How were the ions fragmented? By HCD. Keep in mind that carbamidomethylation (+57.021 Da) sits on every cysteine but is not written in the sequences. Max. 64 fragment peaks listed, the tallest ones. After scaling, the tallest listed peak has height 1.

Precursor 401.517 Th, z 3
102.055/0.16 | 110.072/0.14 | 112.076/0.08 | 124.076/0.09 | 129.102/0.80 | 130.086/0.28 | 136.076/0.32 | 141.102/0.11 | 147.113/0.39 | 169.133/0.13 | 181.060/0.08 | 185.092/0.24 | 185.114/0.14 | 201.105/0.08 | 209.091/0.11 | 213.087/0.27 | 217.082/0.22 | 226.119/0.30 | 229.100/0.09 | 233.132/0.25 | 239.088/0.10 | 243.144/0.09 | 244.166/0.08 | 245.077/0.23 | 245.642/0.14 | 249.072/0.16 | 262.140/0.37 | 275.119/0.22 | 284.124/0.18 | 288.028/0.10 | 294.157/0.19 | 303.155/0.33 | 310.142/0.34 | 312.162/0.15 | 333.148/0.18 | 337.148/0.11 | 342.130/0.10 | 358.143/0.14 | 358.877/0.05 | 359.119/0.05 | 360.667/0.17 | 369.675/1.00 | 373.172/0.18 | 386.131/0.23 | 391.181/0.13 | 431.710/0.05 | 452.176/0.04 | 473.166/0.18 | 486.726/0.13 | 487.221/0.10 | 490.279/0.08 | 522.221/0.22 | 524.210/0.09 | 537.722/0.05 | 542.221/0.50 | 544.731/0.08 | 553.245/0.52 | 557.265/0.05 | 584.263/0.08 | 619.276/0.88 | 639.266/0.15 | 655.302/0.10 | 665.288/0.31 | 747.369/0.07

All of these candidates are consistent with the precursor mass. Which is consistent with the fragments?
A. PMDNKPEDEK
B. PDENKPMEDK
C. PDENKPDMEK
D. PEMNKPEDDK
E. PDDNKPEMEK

Chosen: B (PDENKPMEDK). b and y ions matched to peaks: 4 for A, 11 for B, 9 for C, 4 for D and 3 for E.

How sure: 0.99
Assigned peaks: 102.055 imm. E, 129.102 y1-H2O, 130.086 y1-NH3, 147.113 y1, 185.092 a2, 213.087 b2, 262.140 y2, 284.124 b5-NH3(2+), 310.142 y5(2+), 342.130 b3, 358.143 int(PME), 359.119 int(DEN), 373.172 y3-H2O, 391.181 y3, 486.726 y8-H2O(2+), 487.221 y8-NH3(2+), 522.221 y4, 544.731 y9-NH3(2+), 553.245 y9(2+), 584.263 b5, 619.276 y5, 747.369 y6